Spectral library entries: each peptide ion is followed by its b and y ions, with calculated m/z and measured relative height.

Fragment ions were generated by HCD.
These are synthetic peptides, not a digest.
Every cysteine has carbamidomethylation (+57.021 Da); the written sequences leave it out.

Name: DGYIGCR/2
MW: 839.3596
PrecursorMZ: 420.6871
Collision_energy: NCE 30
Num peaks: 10
173.056 6 b(2)
175.119 16 y(1)
253.131 2 y(4) 2+
334.663 1 y(5) 2+
335.150 3 y(2)
336.119 16 b(3)
392.171 100 y(3)
505.255 80 y(4)
668.318 15 y(5)
725.340 8 y(6)

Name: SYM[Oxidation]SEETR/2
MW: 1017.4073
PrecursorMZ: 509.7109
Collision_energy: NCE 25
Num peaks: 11
175.119 6 y(1)
251.103 30 b(2)
276.167 12 y(2)
384.663 42 y(6) 2+
398.138 10 b(3)
405.209 9 y(3)
466.195 21 y(7) 2+
534.252 11 y(4)
621.284 76 y(5)
768.319 100 y(6)
931.383 1 y(7)

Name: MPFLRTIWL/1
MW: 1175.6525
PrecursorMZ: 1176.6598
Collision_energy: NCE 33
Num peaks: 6
376.169 86 b(3)
489.253 27 b(4)
645.354 100 b(5)
746.402 46 b(6)
859.486 26 b(7)
1045.565 64 b(8)

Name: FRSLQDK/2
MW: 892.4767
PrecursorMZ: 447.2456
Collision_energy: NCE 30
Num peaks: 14
147.113 56 y(1)
252.650 1 b(4) 2+
262.140 47 y(2)
304.177 12 b(2)
316.679 2 b(5) 2+
373.711 3 y(6) 2+
390.198 4 y(3)
391.209 12 b(3)
503.282 2 y(4)
504.293 39 b(4)
590.314 16 y(5)
632.352 77 b(5)
746.416 2 y(6)
747.378 100 b(6)

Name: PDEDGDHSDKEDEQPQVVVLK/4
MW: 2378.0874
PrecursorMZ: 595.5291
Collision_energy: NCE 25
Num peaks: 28
147.113 16 y(1)
213.087 10 b(2)
260.197 13 y(2)
359.265 5 y(3)
383.636 6 b(7) 2+
391.760 100 y(7) 2+
427.152 4 b(8) 2+
447.501 7 b(12) 3+
457.157 9 b(4)
458.334 12 y(4)
490.515 8 b(13) 3+
533.201 66 b(14) 3+
557.402 20 y(5)
565.552 8 b(15) 3+
608.238 17 b(16) 3+
629.205 8 b(6)
641.261 12 b(17) 3+
641.653 10 y(17) 3+
670.747 13 b(12) 2+
679.996 6 y(18) 3+
685.461 8 y(6)
723.010 11 y(19) 3+
735.269 14 b(13) 2+
761.352 28 y(20) 3+
782.513 89 y(7)
799.298 45 b(14) 2+
807.423 12 y(14) 2+
961.388 5 b(17) 2+

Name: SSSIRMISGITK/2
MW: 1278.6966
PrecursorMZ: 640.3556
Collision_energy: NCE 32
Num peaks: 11
147.113 85 y(1)
175.071 7 b(2)
248.160 100 y(2)
418.266 6 y(4)
505.298 9 y(5)
567.303 20 b(11) 2+
775.413 25 b(7)
862.445 8 b(8)
919.467 77 b(9)
1032.551 89 b(10)
1133.598 39 b(11)

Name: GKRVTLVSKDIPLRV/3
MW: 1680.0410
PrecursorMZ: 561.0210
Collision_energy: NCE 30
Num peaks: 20
118.086 8 y(1)
186.124 7 b(2)
328.216 7 b(6) 2+
377.750 17 b(7) 2+
420.769 20 y(7) 2+
421.266 14 b(8) 2+
464.285 26 y(8) 2+
484.324 100 y(4)
485.314 52 b(9) 2+
542.827 79 b(10) 2+
597.408 35 y(5)
599.369 40 b(11) 2+
647.896 8 b(12) 2+
655.425 20 b(6)
704.438 7 b(13) 2+
712.435 79 y(6)
754.493 52 b(7)
840.530 11 y(7)
841.525 24 b(8)
927.562 30 y(8)

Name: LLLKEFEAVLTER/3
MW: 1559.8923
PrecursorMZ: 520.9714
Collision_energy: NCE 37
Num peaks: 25
175.119 28 y(1)
227.175 19 b(2)
259.650 2 y(4) 2+
304.162 9 y(2)
309.184 1 y(5) 2+
340.259 3 b(3)
405.209 61 y(3)
437.258 1 b(7) 2+
468.354 2 b(4)
472.776 1 b(8) 2+
518.293 100 y(4)
597.397 5 b(5)
611.327 7 y(10) 2+
617.362 30 y(5)
667.869 1 y(11) 2+
688.399 25 y(6)
724.411 1 y(12) 2+
744.465 4 b(6)
817.441 9 y(7)
873.508 7 b(7)
944.545 9 b(8)
964.510 12 y(8)
1043.614 1 b(9)
1093.552 16 y(9)
1221.647 2 y(10)

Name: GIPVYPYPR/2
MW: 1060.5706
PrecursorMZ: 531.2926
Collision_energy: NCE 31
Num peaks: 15
171.113 6 b(2)
175.119 1 y(1)
266.648 4 y(4) 2+
268.166 3 b(3)
272.172 4 y(2)
348.179 12 y(5) 2+
367.234 1 b(4)
397.713 1 y(6) 2+
435.235 4 y(3)
446.240 50 y(7) 2+
530.297 1 b(5)
532.288 92 y(4)
695.351 100 y(5)
794.420 21 y(6)
891.472 32 y(7)

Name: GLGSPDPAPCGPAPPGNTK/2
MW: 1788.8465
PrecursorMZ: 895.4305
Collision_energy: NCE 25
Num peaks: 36
147.113 2 y(1)
171.113 2 b(2)
228.134 2 b(3)
248.160 3 y(2)
315.166 14 b(4)
362.203 1 y(3)
412.219 2 b(5)
419.225 2 y(4)
516.278 7 y(5)
527.246 20 b(6)
548.266 5 y(11) 2+
613.330 51 y(6)
632.311 20 y(13) 2+
684.367 1 y(7)
689.825 1 y(14) 2+
695.336 29 b(8)
738.351 100 y(15) 2+
781.420 5 y(8)
781.867 15 y(16) 2+
792.389 1 b(9)
810.378 22 y(17) 2+
838.442 9 y(9)
866.920 2 y(18) 2+
952.419 4 b(10)
998.472 3 y(10)
1009.441 3 b(11)
1095.525 55 y(11)
1166.562 3 y(12)
1177.531 34 b(13)
1263.615 38 y(13)
1274.583 3 b(14)
1378.642 3 y(14)
1428.658 1 b(16)
1475.695 15 y(15)
1542.701 2 b(17)
1643.748 1 b(18)

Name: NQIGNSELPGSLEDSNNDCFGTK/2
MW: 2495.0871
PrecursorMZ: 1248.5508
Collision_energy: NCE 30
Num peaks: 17
243.109 100 b(2)
305.182 11 y(3)
356.193 36 b(3)
413.214 7 b(4)
452.250 9 y(4)
612.281 24 y(5)
614.289 8 b(6)
727.308 10 y(6)
743.332 11 b(7)
820.846 10 y(15) 2+
841.351 7 y(7)
856.416 22 b(8)
1042.426 30 y(9)
1157.453 17 y(10)
1286.495 9 y(11)
1399.579 8 y(12)
1640.686 72 y(15)

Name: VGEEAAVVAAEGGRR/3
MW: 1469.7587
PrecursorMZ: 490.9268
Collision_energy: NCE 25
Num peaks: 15
157.097 12 b(2)
175.119 3 y(1)
286.140 4 b(3)
358.694 2 y(7) 2+
408.228 5 y(8) 2+
415.182 2 b(4)
457.762 8 y(9) 2+
493.281 15 y(10) 2+
528.799 23 y(11) 2+
593.320 27 y(12) 2+
648.831 3 b(14) 2+
656.325 3 b(7)
657.842 35 y(13) 2+
686.352 100 y(14) 2+
755.393 1 b(8)

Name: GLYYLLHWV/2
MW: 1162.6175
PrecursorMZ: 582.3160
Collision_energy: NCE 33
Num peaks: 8
171.113 32 b(2)
304.166 27 y(2)
334.176 33 b(3)
441.224 100 y(3)
554.309 37 y(4)
667.393 57 y(5)
830.456 64 y(6)
993.519 31 y(7)